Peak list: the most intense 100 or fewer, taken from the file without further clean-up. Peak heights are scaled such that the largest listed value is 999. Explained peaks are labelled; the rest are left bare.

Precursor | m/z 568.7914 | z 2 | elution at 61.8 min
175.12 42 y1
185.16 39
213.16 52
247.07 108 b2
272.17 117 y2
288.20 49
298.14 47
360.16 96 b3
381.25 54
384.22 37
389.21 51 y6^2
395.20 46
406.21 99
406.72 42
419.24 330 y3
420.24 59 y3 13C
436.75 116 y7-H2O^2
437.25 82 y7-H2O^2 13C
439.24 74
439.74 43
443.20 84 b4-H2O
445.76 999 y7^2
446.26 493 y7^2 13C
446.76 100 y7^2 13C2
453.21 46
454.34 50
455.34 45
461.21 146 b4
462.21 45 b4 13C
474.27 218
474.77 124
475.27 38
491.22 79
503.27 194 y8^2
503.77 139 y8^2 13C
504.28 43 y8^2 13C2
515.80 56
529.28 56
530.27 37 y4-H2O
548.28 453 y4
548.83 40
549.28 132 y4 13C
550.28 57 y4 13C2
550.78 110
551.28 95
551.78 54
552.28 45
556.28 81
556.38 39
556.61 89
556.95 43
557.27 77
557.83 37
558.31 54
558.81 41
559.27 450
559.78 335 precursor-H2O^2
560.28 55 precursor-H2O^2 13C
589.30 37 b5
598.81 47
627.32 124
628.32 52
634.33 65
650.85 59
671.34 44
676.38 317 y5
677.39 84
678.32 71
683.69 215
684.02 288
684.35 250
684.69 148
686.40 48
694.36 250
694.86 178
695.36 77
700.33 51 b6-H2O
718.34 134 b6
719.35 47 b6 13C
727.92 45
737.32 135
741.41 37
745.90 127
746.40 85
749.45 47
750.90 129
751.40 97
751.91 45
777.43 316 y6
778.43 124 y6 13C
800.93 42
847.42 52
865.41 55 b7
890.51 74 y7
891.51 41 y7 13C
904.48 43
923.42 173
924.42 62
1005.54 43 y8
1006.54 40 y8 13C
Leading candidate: MDLTKQ[Deamidated]FPR [99%]
Precursor error: -1.2 ppm | Share of listed intensity explained: 50% | Backbone bonds with an ion: 8 of 8 | Measured neutral mass: 1135.568 Da | Order not shown by the fragments: none

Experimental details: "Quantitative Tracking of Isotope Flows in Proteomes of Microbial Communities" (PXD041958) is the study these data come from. Sample conditions: organism: acid mine drainage microbial community; material: biofilm; time: time point 0; setting: laboratory bioreactor, 40 °C, aerobic. Protein cleavage by trypsin. The instrument was LTQ Orbitrap Velos, and the fragmentation method was CID.